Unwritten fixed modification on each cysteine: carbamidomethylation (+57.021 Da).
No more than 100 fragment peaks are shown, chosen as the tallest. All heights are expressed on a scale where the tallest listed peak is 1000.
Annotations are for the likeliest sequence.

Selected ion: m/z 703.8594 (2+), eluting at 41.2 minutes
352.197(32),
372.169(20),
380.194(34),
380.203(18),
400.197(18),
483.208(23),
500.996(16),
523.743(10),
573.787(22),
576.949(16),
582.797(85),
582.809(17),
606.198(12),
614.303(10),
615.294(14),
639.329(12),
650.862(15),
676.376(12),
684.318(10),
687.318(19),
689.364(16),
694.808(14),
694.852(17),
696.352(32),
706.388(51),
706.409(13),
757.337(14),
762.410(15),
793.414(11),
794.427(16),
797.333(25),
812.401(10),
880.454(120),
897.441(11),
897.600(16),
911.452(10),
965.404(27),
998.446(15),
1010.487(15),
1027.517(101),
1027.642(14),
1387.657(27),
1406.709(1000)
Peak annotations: y6 = 706.39, y7 +S = 793.41, y8 +S = 880.45, y9 +F = 1027.52, y10^2 +H = 582.80, y11^2 +I = 639.33, b3 +(ac)-SIH = 380.19, b5 +FS = 614.30, b8 +SPV = 897.44, y6-NH3 = 689.36, y9-NH3 = 1010.49, y10-H2O^2 = 573.79, a3 = 352.20, precursor-H2O^2 = 694.85, precursor = 1406.71, internal HFS = 372.17
Possible peptides:
  (ac)-SIHFSSPVFTSR - firm, 99%
Calculated monoisotopic mass: 1405.6990 Da
Intensity explained: 78%
From protein: Keratin, type II cytoskeletal 7 (KRT7, P08729)
Precursor neutral mass: 1405.704 Da
Residues the ladder does not order: P7-V8, F9-R12

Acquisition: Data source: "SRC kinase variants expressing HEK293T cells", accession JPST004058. Source species: Homo sapiens. Experimental condition: strain: HEK293T; material: cell lysate; extract: TiO2 phosphopeptide enrichment. Peptides were produced with trypsin as the protease.